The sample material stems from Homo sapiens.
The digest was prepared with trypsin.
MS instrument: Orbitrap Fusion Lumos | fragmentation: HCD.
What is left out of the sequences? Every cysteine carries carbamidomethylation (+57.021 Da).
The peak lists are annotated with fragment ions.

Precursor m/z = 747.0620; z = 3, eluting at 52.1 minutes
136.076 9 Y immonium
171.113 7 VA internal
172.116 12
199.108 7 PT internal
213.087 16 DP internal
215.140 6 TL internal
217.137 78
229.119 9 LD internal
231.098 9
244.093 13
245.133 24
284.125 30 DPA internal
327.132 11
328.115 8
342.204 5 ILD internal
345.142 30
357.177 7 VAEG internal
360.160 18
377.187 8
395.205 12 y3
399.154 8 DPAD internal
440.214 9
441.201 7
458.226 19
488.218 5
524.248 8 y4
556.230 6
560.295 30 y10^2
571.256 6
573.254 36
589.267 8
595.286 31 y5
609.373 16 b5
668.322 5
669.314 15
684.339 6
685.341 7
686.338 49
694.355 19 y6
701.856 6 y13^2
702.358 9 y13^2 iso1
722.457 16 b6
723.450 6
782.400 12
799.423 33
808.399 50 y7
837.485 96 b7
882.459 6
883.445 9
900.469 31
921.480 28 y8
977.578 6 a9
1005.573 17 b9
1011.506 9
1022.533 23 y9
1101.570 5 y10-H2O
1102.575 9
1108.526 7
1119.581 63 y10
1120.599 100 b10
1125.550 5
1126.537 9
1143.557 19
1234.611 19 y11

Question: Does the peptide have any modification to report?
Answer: Negative.

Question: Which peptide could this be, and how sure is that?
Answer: ERPIILDPADPTLNVAEGYR
Conf.: 99%
Lower-ranked matches: nothing close

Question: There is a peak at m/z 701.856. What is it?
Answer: That peak, m/z 701.856, is y13^2: the last 13 residues (PADPTLNVAEGYR), charge 2+.

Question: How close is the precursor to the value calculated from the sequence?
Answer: The m/z should be 747.0621 in theory, so the error is -0.1 ppm.

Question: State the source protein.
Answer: 2'-5'-oligoadenylate synthase-like protein (OASL, Q15646), residues 299 to 318.

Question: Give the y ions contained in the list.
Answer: y3, y4, y5, y6, y7, y8, y9, y10, y11 and y13.